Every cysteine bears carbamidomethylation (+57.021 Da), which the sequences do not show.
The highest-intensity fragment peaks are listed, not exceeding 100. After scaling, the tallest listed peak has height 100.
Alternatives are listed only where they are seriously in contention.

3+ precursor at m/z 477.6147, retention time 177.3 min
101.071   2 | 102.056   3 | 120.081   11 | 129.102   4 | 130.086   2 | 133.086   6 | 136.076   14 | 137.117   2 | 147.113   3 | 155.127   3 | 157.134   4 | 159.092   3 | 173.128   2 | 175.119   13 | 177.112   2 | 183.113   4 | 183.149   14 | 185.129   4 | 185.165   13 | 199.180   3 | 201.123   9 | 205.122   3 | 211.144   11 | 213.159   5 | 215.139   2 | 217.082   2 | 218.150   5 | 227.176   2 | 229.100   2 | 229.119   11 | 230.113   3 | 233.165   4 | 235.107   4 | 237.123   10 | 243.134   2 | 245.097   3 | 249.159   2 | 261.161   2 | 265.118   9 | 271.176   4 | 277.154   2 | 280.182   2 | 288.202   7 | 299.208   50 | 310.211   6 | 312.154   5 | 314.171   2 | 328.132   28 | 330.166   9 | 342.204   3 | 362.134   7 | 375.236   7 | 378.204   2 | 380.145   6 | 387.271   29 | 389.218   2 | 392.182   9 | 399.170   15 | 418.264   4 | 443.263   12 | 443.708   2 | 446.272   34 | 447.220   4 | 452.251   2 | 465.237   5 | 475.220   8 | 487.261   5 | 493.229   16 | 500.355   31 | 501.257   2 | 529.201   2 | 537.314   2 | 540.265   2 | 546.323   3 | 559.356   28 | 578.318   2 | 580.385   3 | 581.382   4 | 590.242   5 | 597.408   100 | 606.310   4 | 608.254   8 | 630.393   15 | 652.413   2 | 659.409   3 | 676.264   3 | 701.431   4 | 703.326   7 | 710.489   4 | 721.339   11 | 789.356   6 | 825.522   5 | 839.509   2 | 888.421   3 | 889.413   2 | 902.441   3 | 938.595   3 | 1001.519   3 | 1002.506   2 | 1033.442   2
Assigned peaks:
ion	m/z
y1	175.119
y2	288.202
y3	387.271
y4	500.355
y5	597.408
y5++	299.208
y6	710.489
y7	825.522
y8	938.595
b2	229.119
b3	330.166
b4	493.229
b5	606.310
b6	721.339
y2-NH3	271.176
y5-NH3	580.385
b3-H2O	312.154
b4-H2O	475.220
b6-H2O	703.326
a2	201.123
a4	465.237
a5	578.318
internal-IP-CO	183.149
internal-LV-CO	185.165
internal-IP	211.144
internal-LV	213.159
internal-DT	217.082
internal-TY-CO	237.123
internal-YL-CO	249.159
internal-TY	265.118
internal-YL	277.154
internal-PLV	310.211
internal-LDI	342.204
internal-DTY-H2O	362.134
internal-TYL	378.204
internal-DTY	380.145
internal-YLD	392.182
immonium Y	136.076
Match: IDTYLDIPLVIR
Estimated probability: 99%
Elemental formula: C67H111N15O19 | Precursor mass error: +2.9 ppm | Intensity explained: 59% | Backbone bonds with an ion: 10 of 11 | Source protein: Ubiquitin carboxyl-terminal hydrolase 47 (USP47, Q96K76) | Protein positions: 321-332 | Taxon: Homo sapiens | Observed mass: 1429.822 Da

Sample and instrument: Species: Homo sapiens. Sample details: material: prostate tissue, FFPE radical prostatectomy; extract: whole cell protein extract, FASP digest; method: super-SILAC spike-in, SAX fractionation, Q Exactive. The protease here was trypsin. MS2 fragmentation method: HCD.